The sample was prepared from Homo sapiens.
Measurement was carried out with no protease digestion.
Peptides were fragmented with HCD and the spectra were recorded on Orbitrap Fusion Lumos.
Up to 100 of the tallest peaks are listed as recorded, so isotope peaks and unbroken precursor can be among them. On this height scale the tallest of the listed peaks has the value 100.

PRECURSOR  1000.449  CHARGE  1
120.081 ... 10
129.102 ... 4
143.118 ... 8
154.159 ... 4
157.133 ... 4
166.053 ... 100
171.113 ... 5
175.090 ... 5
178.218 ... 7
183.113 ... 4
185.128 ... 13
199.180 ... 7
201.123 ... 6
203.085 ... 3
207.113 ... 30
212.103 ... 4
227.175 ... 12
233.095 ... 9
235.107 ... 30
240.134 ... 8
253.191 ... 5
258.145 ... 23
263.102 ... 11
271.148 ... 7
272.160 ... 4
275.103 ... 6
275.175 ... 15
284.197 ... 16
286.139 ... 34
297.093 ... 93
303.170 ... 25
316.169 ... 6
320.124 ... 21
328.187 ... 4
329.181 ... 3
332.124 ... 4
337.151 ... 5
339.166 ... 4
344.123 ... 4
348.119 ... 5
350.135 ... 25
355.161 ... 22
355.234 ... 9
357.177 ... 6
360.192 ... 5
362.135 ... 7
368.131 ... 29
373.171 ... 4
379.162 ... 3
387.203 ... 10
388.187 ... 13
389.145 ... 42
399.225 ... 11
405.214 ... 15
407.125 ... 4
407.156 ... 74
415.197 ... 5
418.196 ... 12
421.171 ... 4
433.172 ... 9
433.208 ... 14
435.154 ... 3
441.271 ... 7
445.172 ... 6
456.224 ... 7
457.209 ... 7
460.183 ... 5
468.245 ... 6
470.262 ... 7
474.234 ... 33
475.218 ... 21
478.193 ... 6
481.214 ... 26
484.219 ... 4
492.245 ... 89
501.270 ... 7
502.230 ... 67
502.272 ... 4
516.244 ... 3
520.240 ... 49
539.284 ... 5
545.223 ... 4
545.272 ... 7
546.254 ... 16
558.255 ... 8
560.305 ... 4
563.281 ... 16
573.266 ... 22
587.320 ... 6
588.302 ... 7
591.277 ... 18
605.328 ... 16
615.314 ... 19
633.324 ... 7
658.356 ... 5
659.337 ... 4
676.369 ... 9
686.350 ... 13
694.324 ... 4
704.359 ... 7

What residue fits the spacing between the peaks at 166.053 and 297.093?
The gap equals 131.040 and corresponds to methionine (M), which has a residue mass of 131.040.

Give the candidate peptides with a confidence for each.
SFDGIIAMM(ox) (probable); or SFDGIIAM(ox)M (outside chance)
The site of the modification is ambiguous.

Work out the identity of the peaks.
166.053 [y1], 297.093 [y2], 368.131 [y3], 481.214 [y4], 235.107 [b2], 350.135 [b3], 407.156 [b4], 520.240 [b5], 633.324 [b6], 704.359 [b7], 233.095 [y2-CH4SO], 587.320 [y6-CH4SO], 389.145 [b4-H2O], 502.230 [b5-H2O], 615.314 [b6-H2O], 686.350 [b7-H2O], 207.113 [a2], 379.162 [a4], 492.245 [a5], 605.328 [a6], 676.369 [a7], 143.118 [int. GI-CO], 157.133 [int. IA-CO], 171.113 [int. GI], 175.090 [int. AM-CO], 185.128 [int. IA], 199.180 [int. II-CO], 203.085 [int. AM], 227.175 [int. II], 263.102 [int. FD], 284.197 [int. GII], 286.139 [int. DGI], 316.169 [int. IAM], 320.124 [int. FDG], 355.234 [int. GIIA], 399.225 [int. DGII], 433.208 [int. FDGI], 120.081 [immonium F]

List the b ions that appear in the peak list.
b2, b3, b4, b5, b6 and b7.